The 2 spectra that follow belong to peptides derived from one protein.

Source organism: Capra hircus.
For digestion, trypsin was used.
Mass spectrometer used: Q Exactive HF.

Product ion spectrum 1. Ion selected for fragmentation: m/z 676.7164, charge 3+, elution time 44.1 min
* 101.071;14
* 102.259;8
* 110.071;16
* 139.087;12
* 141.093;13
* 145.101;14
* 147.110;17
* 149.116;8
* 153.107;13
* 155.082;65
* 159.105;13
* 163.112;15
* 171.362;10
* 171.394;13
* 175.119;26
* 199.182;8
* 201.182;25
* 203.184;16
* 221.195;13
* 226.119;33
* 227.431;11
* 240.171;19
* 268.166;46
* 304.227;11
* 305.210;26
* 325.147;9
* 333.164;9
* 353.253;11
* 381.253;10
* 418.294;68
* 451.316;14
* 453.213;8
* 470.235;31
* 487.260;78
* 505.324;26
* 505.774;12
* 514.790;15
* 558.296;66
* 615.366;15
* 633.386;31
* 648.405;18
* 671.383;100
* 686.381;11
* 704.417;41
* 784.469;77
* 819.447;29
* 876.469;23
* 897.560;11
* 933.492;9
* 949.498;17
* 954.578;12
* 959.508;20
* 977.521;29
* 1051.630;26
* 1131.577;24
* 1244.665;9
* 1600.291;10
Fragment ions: 175.12 (y1); 487.26 (y4); 558.30 (y5); 671.38 (y6); 784.47 (y7); 897.56 (y8); 954.58 (y9); 1051.63 (y10); 418.29 (b1); 505.32 (b2); 633.39 (b3); 704.42 (b4); 819.45 (b5); 876.47 (b6); 977.52 (b7); 1131.58 (b9); 1244.67 (b10); 470.24 (y4-17); 615.37 (b3-18); 959.51 (b7-18); 155.08 (internal PG); 226.12 (internal PQ); 268.17 (internal PGI); 101.07 (Q immonium); 305.21 (whole tag)
Plausible peptides: {"[+304.2054]-LSQAN[+0.9840]GTPGIILAPQSR": "very strong"}

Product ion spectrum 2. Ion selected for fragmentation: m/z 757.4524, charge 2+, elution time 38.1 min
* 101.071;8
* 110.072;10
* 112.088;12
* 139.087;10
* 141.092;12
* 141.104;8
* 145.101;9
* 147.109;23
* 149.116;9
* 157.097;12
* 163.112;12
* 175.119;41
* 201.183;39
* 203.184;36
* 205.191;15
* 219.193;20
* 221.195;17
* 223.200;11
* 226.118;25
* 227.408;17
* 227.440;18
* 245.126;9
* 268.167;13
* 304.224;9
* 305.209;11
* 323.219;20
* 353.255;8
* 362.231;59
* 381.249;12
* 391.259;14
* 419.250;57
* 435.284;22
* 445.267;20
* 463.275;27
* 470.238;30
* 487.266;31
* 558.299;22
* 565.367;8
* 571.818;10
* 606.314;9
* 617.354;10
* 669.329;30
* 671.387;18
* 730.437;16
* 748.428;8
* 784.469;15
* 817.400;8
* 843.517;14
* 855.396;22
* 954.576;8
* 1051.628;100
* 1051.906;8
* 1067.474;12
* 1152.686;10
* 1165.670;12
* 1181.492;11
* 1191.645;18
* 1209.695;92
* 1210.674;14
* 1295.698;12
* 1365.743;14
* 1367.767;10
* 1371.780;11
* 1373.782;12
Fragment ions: 175.12 (y1); 487.27 (y4); 558.30 (y5); 671.39 (y6); 784.47 (y7); 954.58 (y9); 1051.63 (y10); 1152.69 (y11); 362.23 (b1); 463.28 (b2); 617.35 (b4); 730.44 (b5); 843.52 (b6); 245.13 (y2-17); 470.24 (y4-17); 445.27 (b2-18); 435.28 (a2); 268.17 (internal PGI); 381.25 (internal PGII); 101.07 (Q immonium); 112.09 (R-17 immonium)
Plausible peptides: {"[+304.2054]-GTPGIILAPQSR": "very strong"}

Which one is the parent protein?
LLGL scribble cell polarity complex component 1 (LLGL1, A0A8C2RBL9).

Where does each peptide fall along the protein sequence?
LSQANGTPGIILAPQSR (988-1004), GTPGIILAPQSR (993-1004).

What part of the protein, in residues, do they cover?
2% of the sequence (17 out of 1081 residues).